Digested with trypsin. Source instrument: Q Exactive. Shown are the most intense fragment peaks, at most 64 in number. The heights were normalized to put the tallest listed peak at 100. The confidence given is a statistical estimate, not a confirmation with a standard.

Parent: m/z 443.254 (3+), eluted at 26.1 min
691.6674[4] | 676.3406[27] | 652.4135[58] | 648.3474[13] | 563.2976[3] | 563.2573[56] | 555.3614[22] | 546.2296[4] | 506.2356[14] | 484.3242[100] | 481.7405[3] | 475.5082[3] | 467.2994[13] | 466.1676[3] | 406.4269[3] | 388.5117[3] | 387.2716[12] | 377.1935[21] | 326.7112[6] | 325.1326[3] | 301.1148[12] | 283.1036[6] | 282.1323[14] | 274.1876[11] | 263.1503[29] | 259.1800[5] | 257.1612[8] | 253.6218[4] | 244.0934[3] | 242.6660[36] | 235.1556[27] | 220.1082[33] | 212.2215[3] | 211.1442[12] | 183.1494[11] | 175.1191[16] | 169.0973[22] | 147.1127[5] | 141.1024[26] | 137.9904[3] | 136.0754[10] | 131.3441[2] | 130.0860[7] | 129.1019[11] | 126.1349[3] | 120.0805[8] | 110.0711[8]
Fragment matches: 175.1191 = y1 +R, 274.1876 = y2 +V, 387.2716 = y3 +I, 484.3242 = y4 +P, 242.6660 = y4++, 555.3614 = y5 +A, 652.4135 = y6 +P, 326.7112 = y6++, 263.1503 = b2 +(+26)-VH, 377.1935 = b3 +N, 506.2356 = b4 +E, 253.6218 = b4++, 563.2573 = b5 +G, 282.1323 = b5++, 676.3406 = b6 +L, 257.1612 = y2-NH3, 467.2994 = y4-NH3, 546.2296 = b5-NH3, 235.1556 = a2, 648.3474 = a6, 141.1024 = int. PA-CO, 169.0973 = int. PA, 183.1494 = int. LP-CO, 211.1442 = int. LP, 244.0934 = int. NE, 283.1036 = int. NEG-H2O, 301.1148 = int. NEG, 110.0711 = imm. H
Possible sequences:
1) (+26)-VHNEGLPAPIVR: 0.90
Explained intensity: 84%
Residues whose order the peaks leave open: V1-H2